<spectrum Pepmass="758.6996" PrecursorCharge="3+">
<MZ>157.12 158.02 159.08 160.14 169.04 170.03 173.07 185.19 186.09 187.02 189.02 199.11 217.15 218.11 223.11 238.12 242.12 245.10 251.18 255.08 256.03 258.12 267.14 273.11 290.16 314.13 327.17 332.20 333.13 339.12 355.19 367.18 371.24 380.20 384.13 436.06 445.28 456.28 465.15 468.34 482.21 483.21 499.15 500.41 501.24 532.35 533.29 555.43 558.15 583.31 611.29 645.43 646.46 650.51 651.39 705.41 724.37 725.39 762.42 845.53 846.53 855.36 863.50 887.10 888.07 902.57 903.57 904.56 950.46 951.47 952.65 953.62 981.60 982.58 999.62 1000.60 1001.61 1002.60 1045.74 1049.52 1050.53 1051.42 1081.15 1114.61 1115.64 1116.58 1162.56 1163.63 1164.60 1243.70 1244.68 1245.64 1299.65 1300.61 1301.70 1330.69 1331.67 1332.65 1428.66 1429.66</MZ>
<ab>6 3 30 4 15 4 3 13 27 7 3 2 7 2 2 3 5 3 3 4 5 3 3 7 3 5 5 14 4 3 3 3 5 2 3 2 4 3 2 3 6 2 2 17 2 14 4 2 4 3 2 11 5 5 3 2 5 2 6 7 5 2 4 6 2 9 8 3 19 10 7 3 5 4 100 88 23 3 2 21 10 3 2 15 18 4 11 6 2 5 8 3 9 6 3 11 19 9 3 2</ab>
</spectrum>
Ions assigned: 159.08 W immonium; 186.09 b3++; 1049.52 y9+; 950.46 y8+; 185.19 y1+ or b2+; 1162.56 y10+; 1050.53 y9+ iso1; 951.47 y8+ iso1; 1299.65 y11+; 887.10 y15++; 1163.63 y10+ iso1; 762.42 y6+; 157.12 a2+; 1300.61 y11+ iso1; 371.24 b3+; 650.51 y11++; 863.50 y7+; 1428.66 y12+; 1081.15 y18++; 705.41 y5+; 1429.66 y12+ iso1
Suggested sequence: LAWMGTWEHLVSTGFNQMR[Label:13C(6)15N(4)], very high, 99%
Modified residues: a heavy SILAC label on R19
Formula: C96[13C]6H150N24[15N]4O27S2
Theoretical neutral mass: 2273.0749 Da
Organism: Homo sapiens
Neutral mass: 2273.077 Da
Order not fixed by the main ion series: A2-W3, G5-W7, F15-R19

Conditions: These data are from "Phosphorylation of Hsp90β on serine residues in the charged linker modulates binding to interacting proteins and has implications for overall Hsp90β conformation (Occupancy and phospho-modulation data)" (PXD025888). The sample was taken from Homo sapiens. These spectra were measured on Orbitrap Fusion. Fragment m/z values are accurate only to about 0.5.